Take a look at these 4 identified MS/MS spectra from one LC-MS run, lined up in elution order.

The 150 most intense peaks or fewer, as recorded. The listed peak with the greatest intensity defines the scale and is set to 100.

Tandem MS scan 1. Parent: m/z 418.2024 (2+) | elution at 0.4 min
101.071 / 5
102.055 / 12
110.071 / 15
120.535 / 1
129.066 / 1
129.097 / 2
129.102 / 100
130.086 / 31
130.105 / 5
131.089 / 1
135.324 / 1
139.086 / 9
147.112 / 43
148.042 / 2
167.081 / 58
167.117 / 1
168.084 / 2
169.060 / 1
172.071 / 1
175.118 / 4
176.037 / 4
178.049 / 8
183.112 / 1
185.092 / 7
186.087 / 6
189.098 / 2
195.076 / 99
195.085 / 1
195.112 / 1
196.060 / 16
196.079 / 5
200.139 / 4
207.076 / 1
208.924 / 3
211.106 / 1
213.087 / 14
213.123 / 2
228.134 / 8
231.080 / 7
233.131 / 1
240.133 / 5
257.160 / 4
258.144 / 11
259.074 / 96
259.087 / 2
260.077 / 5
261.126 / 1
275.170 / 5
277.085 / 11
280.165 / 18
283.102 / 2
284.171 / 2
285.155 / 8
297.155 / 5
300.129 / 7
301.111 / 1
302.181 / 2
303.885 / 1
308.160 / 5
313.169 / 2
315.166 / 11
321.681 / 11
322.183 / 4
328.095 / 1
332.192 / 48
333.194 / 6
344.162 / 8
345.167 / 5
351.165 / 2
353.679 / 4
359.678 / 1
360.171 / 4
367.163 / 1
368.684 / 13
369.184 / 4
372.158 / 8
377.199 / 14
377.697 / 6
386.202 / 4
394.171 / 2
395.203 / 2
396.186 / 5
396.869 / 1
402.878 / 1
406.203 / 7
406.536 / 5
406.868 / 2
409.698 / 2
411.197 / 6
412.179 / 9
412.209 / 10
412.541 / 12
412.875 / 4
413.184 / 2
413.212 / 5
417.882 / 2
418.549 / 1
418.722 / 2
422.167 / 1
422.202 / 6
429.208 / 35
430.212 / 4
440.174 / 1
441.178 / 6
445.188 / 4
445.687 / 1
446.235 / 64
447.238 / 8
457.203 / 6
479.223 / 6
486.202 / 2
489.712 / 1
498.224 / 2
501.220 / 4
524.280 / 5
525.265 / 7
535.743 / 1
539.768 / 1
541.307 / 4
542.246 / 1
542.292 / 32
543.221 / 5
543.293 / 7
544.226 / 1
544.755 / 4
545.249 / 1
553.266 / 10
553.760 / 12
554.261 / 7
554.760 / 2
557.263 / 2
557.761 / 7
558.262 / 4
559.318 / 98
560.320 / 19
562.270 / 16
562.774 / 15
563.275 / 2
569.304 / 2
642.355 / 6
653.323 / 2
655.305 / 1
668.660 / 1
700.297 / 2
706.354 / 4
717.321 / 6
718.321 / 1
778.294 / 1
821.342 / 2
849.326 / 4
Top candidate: EM[+15.9949]LNGQK (prob. 99%)
Modified residues: oxidation on M2
Error: -0.4 ppm
Bond coverage: 6 of 6
Organism: Homo sapiens
Measured neutral mass: 834.390 Da
Peaks accounted for:
129.102,y(1)-H2O
559.318,y(5)
259.074,b(2)-H2O
446.235,y(4)
332.192,y(3)
147.112,y(1)
429.208,y(4)-NH3
542.292,y(5)-NH3
130.086,y(1)-NH3
560.320,y(5) M+1
280.165,y(5)++
213.087,b(2)-CH4SO
102.055,a(1)
315.166,y(3)-NH3
258.144,y(2)-NH3
321.681,y(6)-CH4SO++
277.085,b(2)
447.238,y(4) M+1
372.158,b(3)-H2O
228.134,int(LN)
285.155,int(LNG)
543.293,y(5)-NH3 M+1
300.129,int(NGQ)
642.355,y(6)-CH4SO
186.087,int(GQ)
333.194,y(3) M+1
260.077,b(2)-H2O M+1
130.105,y(1)-H2O M+1
413.212,int(LNGQ)
275.170,y(2)
543.221,b(5)-H2O
101.071,imm Q
200.139,int(LN-CO)
430.212,y(4)-NH3 M+1
257.160,y(2)-H2O
706.354,y(6)
353.679,y(6)++
386.202,prec-CH4SO++
322.183,y(6)-CH4SO++ M+1
486.202,b(4)-H2O
544.226,b(5)-H2O M+1
261.126,int(M[+15.9949]L)
233.131,int(M[+15.9949]L-CO)
172.071,int(NG)
131.089,y(1)-NH3 M+1

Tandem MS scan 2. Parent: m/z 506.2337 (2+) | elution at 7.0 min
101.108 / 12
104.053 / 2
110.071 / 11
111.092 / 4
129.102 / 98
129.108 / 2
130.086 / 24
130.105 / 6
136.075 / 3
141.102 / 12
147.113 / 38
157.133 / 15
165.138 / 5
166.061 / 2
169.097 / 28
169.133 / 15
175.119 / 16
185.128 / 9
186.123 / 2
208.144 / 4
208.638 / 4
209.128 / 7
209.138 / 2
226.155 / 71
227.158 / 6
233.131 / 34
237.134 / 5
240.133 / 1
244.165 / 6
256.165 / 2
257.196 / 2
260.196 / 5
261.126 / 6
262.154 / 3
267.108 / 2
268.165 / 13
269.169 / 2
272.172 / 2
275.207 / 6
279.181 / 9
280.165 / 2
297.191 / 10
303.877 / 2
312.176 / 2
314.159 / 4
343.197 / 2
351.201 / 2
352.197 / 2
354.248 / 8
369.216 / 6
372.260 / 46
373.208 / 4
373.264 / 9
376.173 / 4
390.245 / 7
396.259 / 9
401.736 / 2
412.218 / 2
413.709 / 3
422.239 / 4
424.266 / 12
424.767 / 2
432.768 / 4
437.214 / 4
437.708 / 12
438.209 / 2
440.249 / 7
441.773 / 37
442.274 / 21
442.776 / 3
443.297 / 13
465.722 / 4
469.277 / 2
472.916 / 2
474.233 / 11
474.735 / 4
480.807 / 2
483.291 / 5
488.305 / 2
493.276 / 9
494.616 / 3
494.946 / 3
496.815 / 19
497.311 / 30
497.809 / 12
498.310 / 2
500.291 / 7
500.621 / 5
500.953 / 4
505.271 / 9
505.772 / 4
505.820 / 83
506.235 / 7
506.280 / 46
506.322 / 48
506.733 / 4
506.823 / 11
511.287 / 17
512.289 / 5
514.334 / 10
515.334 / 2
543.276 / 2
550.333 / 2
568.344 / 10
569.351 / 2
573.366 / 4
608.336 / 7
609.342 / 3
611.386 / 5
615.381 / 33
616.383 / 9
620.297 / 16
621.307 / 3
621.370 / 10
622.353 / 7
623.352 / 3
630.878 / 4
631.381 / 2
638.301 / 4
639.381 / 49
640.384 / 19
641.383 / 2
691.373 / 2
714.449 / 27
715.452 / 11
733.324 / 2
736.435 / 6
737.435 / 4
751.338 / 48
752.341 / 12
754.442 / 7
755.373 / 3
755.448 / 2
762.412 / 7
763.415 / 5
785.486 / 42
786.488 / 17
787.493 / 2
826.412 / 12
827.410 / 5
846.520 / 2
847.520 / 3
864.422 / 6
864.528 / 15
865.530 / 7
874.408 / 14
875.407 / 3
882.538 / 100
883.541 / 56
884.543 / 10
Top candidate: M[+15.9949]IMDDSKR (prob. 90%)
Modified residues: oxidation on M1
Error: +0.3 ppm
Bond coverage: 5 of 7
Organism: Homo sapiens
Measured neutral mass: 1010.453 Da
Peaks accounted for:
751.338,y(6)
233.131,a(2)
620.297,y(5)
175.119,y(1)
752.341,y(6) M+1
101.108,imm K
474.233,prec-CH4SO++
390.245,y(3)
506.235,prec++
864.422,y(7)
261.126,b(2)
506.733,prec++ M+1
376.173,y(6)++
474.735,prec-CH4SO++ M+1
733.324,y(6)-H2O
104.053,imm M

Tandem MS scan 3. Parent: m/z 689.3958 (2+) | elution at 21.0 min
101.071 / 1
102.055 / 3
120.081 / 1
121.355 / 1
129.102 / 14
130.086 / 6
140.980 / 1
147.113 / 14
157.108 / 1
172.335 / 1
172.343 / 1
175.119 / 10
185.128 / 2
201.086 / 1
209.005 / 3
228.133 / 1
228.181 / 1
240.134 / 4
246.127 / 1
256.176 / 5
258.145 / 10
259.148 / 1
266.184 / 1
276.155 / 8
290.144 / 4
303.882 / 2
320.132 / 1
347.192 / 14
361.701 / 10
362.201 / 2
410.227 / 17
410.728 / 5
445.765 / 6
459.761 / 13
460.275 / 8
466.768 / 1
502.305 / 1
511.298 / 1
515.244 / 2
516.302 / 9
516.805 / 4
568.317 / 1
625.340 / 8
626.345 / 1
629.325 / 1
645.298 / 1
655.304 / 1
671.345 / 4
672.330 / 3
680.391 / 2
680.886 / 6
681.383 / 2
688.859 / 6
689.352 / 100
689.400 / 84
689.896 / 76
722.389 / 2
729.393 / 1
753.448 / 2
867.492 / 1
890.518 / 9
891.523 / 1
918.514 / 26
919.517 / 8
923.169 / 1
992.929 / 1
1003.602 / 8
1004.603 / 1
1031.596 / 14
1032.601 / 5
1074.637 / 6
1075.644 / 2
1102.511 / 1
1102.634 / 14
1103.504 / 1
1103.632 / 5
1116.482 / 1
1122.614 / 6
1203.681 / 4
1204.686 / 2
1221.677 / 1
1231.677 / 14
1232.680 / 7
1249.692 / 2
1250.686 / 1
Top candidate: RVPSAGGPPVLAEK (prob. 99%)
Modified residues: none
Error: -0.4 ppm
Bond coverage: 11 of 13
Organism: Homo sapiens
Measured neutral mass: 1376.777 Da
Peaks accounted for:
689.400,prec++
689.896,prec++ M+1
918.514,b(10)
410.227,b(9)++
1102.634,b(12)
147.113,y(1)
1231.677,b(13)
129.102,y(1)-H2O
347.192,y(3)
1031.596,b(11)
459.761,b(10)++
258.145,y(2)-H2O
361.701,b(8)++
890.518,a(10)
516.302,b(11)++
625.340,b(7)
919.517,b(10) M+1
276.155,y(2)
460.275,y(4)
1003.602,a(11)
1232.680,b(13) M+1
130.086,y(1)-NH3
680.886,prec-NH3++
1074.637,a(12)
1122.614,y(12)
1032.601,b(11) M+1
410.728,b(9)++ M+1
256.176,b(2)
1103.632,b(12) M+1
516.805,b(11)++ M+1
1203.681,y(13)-H2O
102.055,imm E
185.128,int(LA)
680.391,prec-H2O++
681.383,prec-NH3++ M+1
753.448,y(7)
362.201,b(8)++ M+1
1075.644,a(12) M+1
722.389,b(8)
1204.686,y(13)-H2O M+1
201.086,int(AE)
626.345,b(7) M+1
511.298,b(5)
1004.603,a(11) M+1
568.317,b(6)
891.523,a(10) M+1
228.181,a(2)
259.148,y(2)-H2O M+1
867.492,y(9)
1221.677,y(13)

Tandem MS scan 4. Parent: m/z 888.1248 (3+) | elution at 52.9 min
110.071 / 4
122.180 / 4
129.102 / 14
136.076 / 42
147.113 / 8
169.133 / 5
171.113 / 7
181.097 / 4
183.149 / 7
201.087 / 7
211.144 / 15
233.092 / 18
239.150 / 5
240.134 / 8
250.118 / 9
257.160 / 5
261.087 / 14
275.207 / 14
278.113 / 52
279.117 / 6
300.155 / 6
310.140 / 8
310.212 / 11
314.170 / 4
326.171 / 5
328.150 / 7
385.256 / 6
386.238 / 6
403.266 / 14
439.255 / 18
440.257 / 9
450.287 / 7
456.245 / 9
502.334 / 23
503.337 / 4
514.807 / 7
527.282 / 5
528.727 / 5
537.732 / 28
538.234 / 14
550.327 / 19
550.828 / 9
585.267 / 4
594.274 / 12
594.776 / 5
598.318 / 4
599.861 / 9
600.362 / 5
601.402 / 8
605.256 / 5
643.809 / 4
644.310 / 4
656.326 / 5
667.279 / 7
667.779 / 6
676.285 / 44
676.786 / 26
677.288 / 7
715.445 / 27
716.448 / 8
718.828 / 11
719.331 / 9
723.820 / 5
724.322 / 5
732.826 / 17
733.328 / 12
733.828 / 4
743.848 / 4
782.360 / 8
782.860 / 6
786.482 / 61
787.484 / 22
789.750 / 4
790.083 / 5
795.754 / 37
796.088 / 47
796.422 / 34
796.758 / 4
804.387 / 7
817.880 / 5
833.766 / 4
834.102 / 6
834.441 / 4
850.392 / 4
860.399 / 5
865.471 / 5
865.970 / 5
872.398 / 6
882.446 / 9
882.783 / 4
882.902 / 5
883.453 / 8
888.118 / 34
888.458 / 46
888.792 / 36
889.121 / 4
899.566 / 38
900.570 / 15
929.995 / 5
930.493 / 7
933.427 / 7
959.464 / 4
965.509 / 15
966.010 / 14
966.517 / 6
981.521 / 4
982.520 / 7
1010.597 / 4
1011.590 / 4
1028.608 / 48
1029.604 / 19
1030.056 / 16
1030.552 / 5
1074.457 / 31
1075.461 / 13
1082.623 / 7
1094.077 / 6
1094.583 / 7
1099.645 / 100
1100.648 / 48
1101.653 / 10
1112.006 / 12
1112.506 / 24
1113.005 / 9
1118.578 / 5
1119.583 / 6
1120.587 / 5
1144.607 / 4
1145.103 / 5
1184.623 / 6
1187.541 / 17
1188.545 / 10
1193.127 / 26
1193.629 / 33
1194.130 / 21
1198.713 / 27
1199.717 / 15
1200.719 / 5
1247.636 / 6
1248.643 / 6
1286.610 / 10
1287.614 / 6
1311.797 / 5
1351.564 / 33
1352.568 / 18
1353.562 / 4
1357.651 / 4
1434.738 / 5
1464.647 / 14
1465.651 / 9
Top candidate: YNPTEKAESESDLVAEIANVVQKK (prob. 99%)
Modified residues: none
Error: +1.1 ppm
Bond coverage: 20 of 23
Organism: Homo sapiens
Measured neutral mass: 2661.353 Da
Peaks accounted for:
1099.645,y(10)
786.482,y(7)
278.113,b(2)
1028.608,y(9)
1100.648,y(10) M+1
796.088,y(22)+++ M+1
888.458,prec+++ M+1
676.285,b(12)++
136.076,imm Y
899.566,y(8)
795.754,y(22)+++
888.792,prec+++ M+2
888.118,prec+++
796.422,y(22)+++ M+2
1193.629,y(22)++ M+1
1351.564,b(12)
1198.713,y(11)
715.445,y(6)
1193.127,y(22)++
676.786,b(12)++ M+1
502.334,y(4)
787.484,y(7) M+1
1194.130,y(22)++ M+2
1029.604,y(9) M+1
550.327,y(10)++
1352.568,b(12) M+1
732.826,b(13)++
900.570,y(8) M+1
965.509,y(18)++
1199.717,y(11) M+1
261.087,b(2)-NH3
403.266,y(3)
966.010,y(18)++ M+1
129.102,y(1)-H2O
1464.647,b(13)
275.207,y(2)
733.328,b(13)++ M+1
1101.653,y(10) M+2
1465.651,b(13) M+1
456.245,int(PTEK)
550.828,y(10)++ M+1
882.446,prec-NH3+++
250.118,a(2)
599.861,y(11)++
601.402,y(5)
782.360,b(14)++
716.448,y(6) M+1
310.140,int(PTE-H2O)
147.113,y(1)
933.427,b(8)
1094.583,y(20)++ M+1
328.150,int(PTE)
930.493,y(17)++ M+1
201.087,int(AE)
514.807,y(9)++
450.287,y(8)++
171.113,int(VA)
677.288,b(12)++ M+2
1082.623,y(10)-NH3
667.279,b(12)-H2O++
804.387,b(7)
966.517,y(18)++ M+2
1094.077,y(20)++
385.256,y(3)-H2O
667.779,b(12)-H2O++ M+1
782.860,b(14)++ M+1
279.117,b(2) M+1
834.102,y(23)+++ M+1
1184.623,y(22)-NH3++
386.238,y(3)-NH3
300.155,int(VAE)
723.820,b(13)-H2O++
600.362,y(11)++ M+1
1145.103,y(21)++ M+1
257.160,int(QK)
605.256,b(5)
656.326,int(PTEKAE)
929.995,y(17)++
817.880,b(15)++
527.282,int(PTEKA)
865.471,y(16)++
724.322,b(13)-H2O++ M+1
1311.797,y(12)
865.970,y(16)++ M+1
1200.719,y(11) M+2
882.783,prec-NH3+++ M+1
1353.562,b(12) M+2
889.121,prec+++ M+3
1010.597,y(9)-H2O
314.170,int(AEI)
733.828,b(13)++ M+2
503.337,y(4) M+1
834.441,y(23)+++ M+2
796.758,y(22)+++ M+3
1144.607,y(21)++
833.766,y(23)+++

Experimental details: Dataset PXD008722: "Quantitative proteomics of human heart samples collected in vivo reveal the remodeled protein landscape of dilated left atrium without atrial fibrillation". The sample material stems from Homo sapiens. Sample details: material: right atrium biopsy; clinical group: mitral valve regurgitation; fraction: 8. Proteins were cut into peptides with trypsin. Spectra from Q Exactive, fragmentation method HCD.